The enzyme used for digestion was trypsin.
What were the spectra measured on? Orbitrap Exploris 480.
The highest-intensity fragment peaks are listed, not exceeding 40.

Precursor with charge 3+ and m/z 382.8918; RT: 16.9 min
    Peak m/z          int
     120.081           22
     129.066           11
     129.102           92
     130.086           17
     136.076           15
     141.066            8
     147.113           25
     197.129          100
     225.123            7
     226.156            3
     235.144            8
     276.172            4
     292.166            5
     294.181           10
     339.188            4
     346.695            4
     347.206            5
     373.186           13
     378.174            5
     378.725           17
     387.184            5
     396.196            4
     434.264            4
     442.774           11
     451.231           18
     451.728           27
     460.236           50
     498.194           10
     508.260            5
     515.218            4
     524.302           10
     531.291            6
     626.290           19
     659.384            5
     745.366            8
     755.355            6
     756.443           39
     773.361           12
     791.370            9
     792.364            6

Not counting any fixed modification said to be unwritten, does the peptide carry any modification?
No, none to report.

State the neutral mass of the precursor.
1145.654 Da, obtained as 3 × (m/z − 1.00728).

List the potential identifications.
VYKPKENLR
Chance of being right: 99%

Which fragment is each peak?
imm(Y)	136.076
a2+	235.144
y6++	378.725
y7-NH3++	434.264
y7++	442.774
y8++	524.302
y4+	531.291
y5+	659.384
y6+	756.443

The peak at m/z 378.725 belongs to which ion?
Ion: y6++. m/z: 378.725. Corresponds to the last 6 residues (PKENLR), charge 2+.

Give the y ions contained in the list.
y4, y5, y6, y7 and y8.

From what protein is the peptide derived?
Complement component 5 (A0A8P4K0Z8), residues 622 to 630; it is shared, with other genes numbering 2.